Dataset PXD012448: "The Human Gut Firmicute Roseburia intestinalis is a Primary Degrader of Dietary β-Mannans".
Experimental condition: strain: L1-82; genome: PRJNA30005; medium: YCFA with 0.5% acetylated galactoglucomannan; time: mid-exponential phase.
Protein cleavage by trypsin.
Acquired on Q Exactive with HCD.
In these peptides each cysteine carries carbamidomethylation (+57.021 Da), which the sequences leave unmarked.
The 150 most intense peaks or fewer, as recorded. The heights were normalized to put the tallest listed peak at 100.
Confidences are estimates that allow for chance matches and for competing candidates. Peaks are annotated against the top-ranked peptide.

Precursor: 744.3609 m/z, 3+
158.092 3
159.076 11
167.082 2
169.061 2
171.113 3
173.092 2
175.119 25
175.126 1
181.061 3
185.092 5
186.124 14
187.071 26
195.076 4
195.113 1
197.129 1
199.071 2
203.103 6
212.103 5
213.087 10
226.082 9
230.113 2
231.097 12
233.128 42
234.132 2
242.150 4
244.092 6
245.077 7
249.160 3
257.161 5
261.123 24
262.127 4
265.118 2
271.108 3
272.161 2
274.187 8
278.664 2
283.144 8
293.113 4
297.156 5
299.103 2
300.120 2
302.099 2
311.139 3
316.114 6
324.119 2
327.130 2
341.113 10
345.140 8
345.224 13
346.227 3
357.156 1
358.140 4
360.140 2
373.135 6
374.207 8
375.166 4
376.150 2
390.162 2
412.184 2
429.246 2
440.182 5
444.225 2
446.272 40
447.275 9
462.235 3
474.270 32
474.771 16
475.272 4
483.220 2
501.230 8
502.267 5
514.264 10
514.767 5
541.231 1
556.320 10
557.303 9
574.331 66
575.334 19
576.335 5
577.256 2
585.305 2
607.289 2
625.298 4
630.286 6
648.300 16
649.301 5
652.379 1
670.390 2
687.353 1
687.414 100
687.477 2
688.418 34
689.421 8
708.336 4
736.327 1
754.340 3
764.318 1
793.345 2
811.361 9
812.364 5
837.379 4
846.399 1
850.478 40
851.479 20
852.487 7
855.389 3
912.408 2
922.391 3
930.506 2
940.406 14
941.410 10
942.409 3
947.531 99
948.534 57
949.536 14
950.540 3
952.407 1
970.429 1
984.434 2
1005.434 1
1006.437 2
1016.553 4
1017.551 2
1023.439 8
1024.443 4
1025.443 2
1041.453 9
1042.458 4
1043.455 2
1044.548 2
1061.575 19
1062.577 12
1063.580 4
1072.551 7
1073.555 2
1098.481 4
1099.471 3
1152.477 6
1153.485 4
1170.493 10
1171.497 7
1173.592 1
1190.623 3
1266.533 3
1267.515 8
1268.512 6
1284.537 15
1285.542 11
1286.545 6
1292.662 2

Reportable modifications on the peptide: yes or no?
Modifications to report: none.

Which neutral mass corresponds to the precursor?
Take the m/z, subtract 1.00728, multiply what remains by 3, and you get 2230.061 Da.

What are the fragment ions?
175.12 y(1), 274.19 y(2), 345.22 y(3), 446.27 y(4), 574.33 y(5), 687.41 y(6), 850.48 y(7), 947.53 y(8), 474.27 y(8)^2+, 1061.58 y(9), 1190.62 y(10), 187.07 b(2), 316.11 b(3), 373.14 b(4), 501.23 b(5), 648.30 b(6), 811.36 b(7), 940.41 b(8), 1041.45 b(9), 1170.49 b(10), 1284.54 b(11), 158.09 y(1)-NH3, 257.16 y(2)-NH3, 429.25 y(4)-NH3, 556.32 y(5)-H2O, 557.30 y(5)-NH3, 278.66 y(5)-H2O^2+, 670.39 y(6)-NH3, 930.51 y(8)-NH3, 1044.55 y(9)-NH3, 1173.59 y(10)-NH3, 169.06 b(2)-H2O, 483.22 b(5)-H2O, 630.29 b(6)-H2O, 793.35 b(7)-H2O, 922.39 b(8)-H2O, 1023.44 b(9)-H2O, 1152.48 b(10)-H2O, 1266.53 b(11)-H2O, 1267.52 b(11)-NH3, 764.32 b(13)-NH3^2+, 159.08 a(2), 345.14 a(4), 912.41 a(8), 171.11 int AV, 173.09 int TA, 186.12 int GK, 203.10 int ET-CO, 212.10 int NP, 213.09 int ET-H2O, 226.08 int EN-H2O, 230.11 int QT, 231.10 int ET, 233.13 int PY-CO, 242.15 int LQ, 244.09 int EN, 245.08 int DE, 261.12 int PY, 265.12 int YE-CO, 272.16 int TAV, 283.14 int FY-CO, 293.11 int YE, 302.10 int DEG, 311.14 int FY, 360.14 int ETE, 374.21 int PYL, 375.17 int NPY, 440.18 int FYE, 462.24 int EGKF, 502.27 int PYLQ, 541.23 int FYET, 234.13 int PY-CO iso1, 262.13 int PY iso1, 346.23 y(3) iso1, 447.28 y(4) iso1, 474.77 y(8)^2+ iso1, 475.27 y(8)^2+ iso2, 575.33 y(5) iso1, 576.34 y(5) iso2, 649.30 b(6) iso1, 688.42 y(6) iso1, 689.42 y(6) iso2, 812.36 b(7) iso1, 851.48 y(7) iso1, 852.49 y(7) iso2, 941.41 b(8) iso1, 942.41 b(8) iso2, 948.53 y(8) iso1, 949.54 y(8) iso2, 950.54 y(8) iso3, 1024.44 b(9)-H2O iso1, 1025.44 b(9)-H2O iso2, 1042.46 b(9) iso1, 1043.46 b(9) iso2, 1062.58 y(9) iso1, 1063.58 y(9) iso2, 1153.49 b(10)-H2O iso1, 1171.50 b(10) iso1, 1268.51 b(11)-NH3 iso1, 1285.54 b(11) iso1, 1286.55 b(11) iso2

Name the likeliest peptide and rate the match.
ADEGKFYETENPYLQTAVR (0.99)

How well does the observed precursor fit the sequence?
Calc. m/z 744.3587, error +3.0 ppm.